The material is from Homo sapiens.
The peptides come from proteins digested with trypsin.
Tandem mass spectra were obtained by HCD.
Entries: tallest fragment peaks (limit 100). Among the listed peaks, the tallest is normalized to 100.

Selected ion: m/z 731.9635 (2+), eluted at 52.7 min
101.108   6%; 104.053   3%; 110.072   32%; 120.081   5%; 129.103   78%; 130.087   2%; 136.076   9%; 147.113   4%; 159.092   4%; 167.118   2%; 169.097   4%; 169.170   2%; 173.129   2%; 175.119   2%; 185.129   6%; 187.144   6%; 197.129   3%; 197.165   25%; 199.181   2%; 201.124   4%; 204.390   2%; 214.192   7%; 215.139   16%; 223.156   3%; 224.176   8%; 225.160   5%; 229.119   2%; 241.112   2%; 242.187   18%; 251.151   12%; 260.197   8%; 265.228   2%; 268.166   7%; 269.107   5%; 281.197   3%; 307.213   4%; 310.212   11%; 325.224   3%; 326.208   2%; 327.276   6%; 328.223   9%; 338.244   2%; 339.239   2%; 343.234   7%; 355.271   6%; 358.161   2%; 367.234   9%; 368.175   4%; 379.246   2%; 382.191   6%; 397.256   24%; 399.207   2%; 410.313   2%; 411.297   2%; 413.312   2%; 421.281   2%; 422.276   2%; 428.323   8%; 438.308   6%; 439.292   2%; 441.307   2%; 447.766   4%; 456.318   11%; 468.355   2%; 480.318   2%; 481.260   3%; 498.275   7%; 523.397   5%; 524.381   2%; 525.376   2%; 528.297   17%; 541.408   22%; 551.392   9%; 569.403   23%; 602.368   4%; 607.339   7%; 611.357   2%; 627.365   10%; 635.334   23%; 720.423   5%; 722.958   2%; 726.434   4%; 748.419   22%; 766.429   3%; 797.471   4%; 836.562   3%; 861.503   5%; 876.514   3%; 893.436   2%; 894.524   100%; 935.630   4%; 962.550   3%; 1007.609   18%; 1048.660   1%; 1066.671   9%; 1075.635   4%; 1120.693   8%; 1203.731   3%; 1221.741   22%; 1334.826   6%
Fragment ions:
  147.113 y1
  260.197 y2
  397.256 y3
  528.297 y4
  627.365 y5
  726.434 y6
  797.471 y7
  894.524 y8
  447.766 y8^2+
  1007.609 y9
  1120.693 y10
  1221.741 y11
  1334.826 y12
  242.187 b2
  343.234 b3
  456.318 b4
  569.403 b5
  836.562 b8
  935.630 b9
  1066.671 b10
  1203.731 b11
  602.368 b11^2+
  129.103 y1-18
  130.087 y1-17
  379.246 y3-18
  224.176 b2-18
  225.160 b2-17
  325.224 b3-18
  326.208 b3-17
  438.308 b4-18
  439.292 b4-17
  551.392 b5-18
  1048.660 b10-18
  101.108 a1
  214.192 a2
  428.323 a4
  541.408 a5
  722.958 parent-18^2+
  169.097 int PA
  187.144 int LT-28
  197.129 int LT-18
  215.139 int LT
  223.156 int HL-28
  241.112 int MH-28
  251.151 int HL
  268.166 int PAV
  269.107 int MH
  310.212 int LTL-18
  328.223 int LTL
  367.234 int PAVV
  368.175 int VMH
  382.191 int MHL
  441.307 int LTLL
  481.260 int VMHL
  498.275 int PAVVM
  635.334 int PAVVMH
  104.053 immonium M
  110.072 immonium H
Matches:
1) KLTLLPAVVMHLK	99%
Formula: C69H123N17O15S
Calculated mass: 1461.9105 Da
Mass error: +1.3 ppm
Protein: Protein IWS1 homolog (IWS1, Q96ST2)
Protein positions: 587-599
Precursor neutral mass: 1461.912 Da
Residues the ladder does not order: none